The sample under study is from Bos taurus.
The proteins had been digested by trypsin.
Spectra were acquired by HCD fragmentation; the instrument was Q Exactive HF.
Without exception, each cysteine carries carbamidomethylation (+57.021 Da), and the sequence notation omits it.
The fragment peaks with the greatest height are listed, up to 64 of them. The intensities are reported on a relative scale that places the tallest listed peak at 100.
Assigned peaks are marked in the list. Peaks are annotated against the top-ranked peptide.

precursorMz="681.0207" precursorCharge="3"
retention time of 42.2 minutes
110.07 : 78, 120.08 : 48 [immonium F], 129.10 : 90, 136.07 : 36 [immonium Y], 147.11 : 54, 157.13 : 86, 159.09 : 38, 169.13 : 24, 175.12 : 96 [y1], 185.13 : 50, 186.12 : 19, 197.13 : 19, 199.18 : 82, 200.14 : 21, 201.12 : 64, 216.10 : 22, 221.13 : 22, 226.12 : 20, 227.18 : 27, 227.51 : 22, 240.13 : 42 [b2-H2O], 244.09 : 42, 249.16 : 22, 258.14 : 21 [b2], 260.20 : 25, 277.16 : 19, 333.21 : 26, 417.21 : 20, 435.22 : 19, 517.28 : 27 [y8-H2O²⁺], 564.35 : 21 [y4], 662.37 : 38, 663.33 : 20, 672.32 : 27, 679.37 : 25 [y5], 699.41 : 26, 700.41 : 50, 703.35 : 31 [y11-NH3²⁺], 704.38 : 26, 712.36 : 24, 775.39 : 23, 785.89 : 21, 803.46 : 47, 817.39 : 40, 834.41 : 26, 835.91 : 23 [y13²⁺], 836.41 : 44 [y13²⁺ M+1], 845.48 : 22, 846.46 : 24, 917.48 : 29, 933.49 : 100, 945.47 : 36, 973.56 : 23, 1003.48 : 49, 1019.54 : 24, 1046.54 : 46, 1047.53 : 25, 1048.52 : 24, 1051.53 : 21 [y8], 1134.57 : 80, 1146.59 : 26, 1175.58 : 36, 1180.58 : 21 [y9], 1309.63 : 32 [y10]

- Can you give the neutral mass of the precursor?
  Taking the proton mass 1.00728 off the m/z and then multiplying by 3 gives 2040.040 Da.

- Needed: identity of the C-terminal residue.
  It is arginine (R).

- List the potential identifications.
  EKLTFLEEEDKDLYIR
ID confidence: very strong
Alternatives: nothing close
Likely co-fragmented peptide: ALEEANTELELK (2+), giving y1 147.11, b2 185.13, y2 260.20, y7 846.46, y8 917.48, y9 1046.54, y10 1175.58